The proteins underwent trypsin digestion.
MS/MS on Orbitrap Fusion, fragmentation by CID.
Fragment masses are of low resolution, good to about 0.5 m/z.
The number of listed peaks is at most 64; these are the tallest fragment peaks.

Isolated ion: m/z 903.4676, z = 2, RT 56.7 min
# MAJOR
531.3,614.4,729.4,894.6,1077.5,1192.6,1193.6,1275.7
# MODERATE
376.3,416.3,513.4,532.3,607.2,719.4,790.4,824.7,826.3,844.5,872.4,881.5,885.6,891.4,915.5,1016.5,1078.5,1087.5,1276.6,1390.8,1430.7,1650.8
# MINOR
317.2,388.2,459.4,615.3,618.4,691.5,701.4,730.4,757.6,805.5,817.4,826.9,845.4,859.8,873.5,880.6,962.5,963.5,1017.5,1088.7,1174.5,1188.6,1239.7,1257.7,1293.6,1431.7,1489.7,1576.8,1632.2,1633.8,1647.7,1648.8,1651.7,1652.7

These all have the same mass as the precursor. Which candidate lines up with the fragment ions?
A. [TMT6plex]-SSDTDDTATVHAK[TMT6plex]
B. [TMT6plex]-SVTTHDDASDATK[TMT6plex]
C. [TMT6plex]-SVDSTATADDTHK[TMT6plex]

C - [TMT6plex]-SVDSTATADDTHK[TMT6plex].

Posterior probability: 0.99
Fragment annotation: b1 at 317.2; y1 at 376.3; a2 at 388.2; b2 at 416.3; y2 at 513.4; b3 at 531.3; b3 isotope at 532.3; y3 at 614.4; y3 isotope at 615.3; b4 at 618.4; a5 at 691.5; b5-H2O at 701.4; b5 at 719.4; y4 at 729.4; y4 isotope at 730.4; b6 at 790.4; y5 at 844.5; y5 isotope at 845.4; b7 at 891.4; p-H2O++ at 894.6; y6 at 915.5; b8 at 962.5; b8 isotope at 963.5; y7 at 1016.5; y7 isotope at 1017.5; b9 at 1077.5; b9 isotope at 1078.5; y8 at 1087.5; y8 isotope at 1088.7; b10-H2O at 1174.5; y9 at 1188.6; b10 at 1192.6; b10 isotope at 1193.6; y10-H2O at 1257.7; y10 at 1275.7; y10 isotope at 1276.6; b11 at 1293.6; y11 at 1390.8; b12 at 1430.7; b12 isotope at 1431.7; y12 at 1489.7